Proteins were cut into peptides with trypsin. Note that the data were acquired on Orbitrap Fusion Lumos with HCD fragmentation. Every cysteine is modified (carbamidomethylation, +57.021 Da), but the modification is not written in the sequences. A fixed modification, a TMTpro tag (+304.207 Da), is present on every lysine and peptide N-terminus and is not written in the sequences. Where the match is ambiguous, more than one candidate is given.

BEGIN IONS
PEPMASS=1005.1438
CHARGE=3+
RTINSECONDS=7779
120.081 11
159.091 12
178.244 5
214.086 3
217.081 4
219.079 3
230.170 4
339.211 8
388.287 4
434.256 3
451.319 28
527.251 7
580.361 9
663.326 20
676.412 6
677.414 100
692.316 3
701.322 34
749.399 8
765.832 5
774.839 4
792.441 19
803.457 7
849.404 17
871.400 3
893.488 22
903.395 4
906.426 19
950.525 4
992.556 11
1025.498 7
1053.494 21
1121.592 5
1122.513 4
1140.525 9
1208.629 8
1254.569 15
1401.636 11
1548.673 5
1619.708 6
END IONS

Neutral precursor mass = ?
It is 3012.410 Da, since (m/z − 1.00728) × 3 gives that value.

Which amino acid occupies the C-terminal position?
Lysine [K].

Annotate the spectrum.
y1+ +K (451.319) | y2+ +E (580.361) | y3+ +P (677.414) | y3++ (339.211) | y4+ +D (792.441) | y5+ +T (893.488) | y6+ +V (992.556) | y7+ +E (1121.592) | y8+ +S (1208.629) | b1+ +E (434.256) | b3+ +ND (663.326) | b4+ +W (849.404) | b5+ +G (906.426) | b6+ +F (1053.494) | b7+ +S (1140.525) | b8+ +N (1254.569) | b9+ +F (1401.636) | b10+ +M(ox) (1548.673) | b11+ +A (1619.708) | b7-H2O+ (1122.513) | a6+ (1025.498) | int SE (217.081) | int M(ox)A (219.079) | imm(F) (120.081) | imm(W) (159.091)

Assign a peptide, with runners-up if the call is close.
ENDWGFSNFM(ox)AWSEVTDPEK
Conf.: 99%

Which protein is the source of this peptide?
Ubiquitin carboxyl-terminal hydrolase 7 (USP7, Q93009), residues 162 to 181.

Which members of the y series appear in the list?
y1, y2, y3, y4, y5, y6, y7 and y8.

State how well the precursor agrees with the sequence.
With a calculated m/z of 1005.1438, the error comes to 0.0 ppm.

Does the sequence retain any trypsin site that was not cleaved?
None.